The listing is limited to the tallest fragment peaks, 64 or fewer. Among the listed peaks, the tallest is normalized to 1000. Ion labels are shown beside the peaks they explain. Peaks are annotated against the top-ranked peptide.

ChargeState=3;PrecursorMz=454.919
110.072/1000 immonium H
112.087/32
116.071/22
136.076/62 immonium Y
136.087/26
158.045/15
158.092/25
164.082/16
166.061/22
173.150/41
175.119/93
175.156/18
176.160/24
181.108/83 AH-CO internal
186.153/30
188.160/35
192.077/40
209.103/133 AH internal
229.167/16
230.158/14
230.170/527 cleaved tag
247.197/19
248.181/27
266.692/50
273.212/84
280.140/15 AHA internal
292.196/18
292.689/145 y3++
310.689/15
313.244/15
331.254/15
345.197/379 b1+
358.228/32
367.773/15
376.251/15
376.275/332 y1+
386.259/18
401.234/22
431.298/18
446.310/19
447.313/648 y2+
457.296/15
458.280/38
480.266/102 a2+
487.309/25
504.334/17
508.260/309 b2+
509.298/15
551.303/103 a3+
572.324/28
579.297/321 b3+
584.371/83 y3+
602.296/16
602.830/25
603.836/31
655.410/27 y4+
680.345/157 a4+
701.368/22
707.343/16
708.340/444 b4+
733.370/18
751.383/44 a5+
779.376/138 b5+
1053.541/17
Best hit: (tmt)-DYAEAHAK(tmt) - almost certain
Modified residues: a TMT 6/10/11-plex tag on the N-terminus and a TMT 6/10/11-plex tag on K8; Molecular formula: C55[13C]8H97N13[15N]2O18; Calculated monoisotopic mass: 1361.7345 Da; Matched intensity: 82%; Bond coverage: 7 of 7; Taxon: Pisum sativum; Measured neutral mass: 1361.735 Da; Order taken from the database: none

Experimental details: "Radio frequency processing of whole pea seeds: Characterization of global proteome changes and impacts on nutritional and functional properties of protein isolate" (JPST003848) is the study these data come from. Origin (species): Lathyrus oleraceus subsp. oleraceus. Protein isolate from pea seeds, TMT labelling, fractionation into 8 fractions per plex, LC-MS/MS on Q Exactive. Recorded for this sample: material: seed protein isolate. The protein sample was treated with trypsin for digestion. Acquisition: HCD on Q Exactive.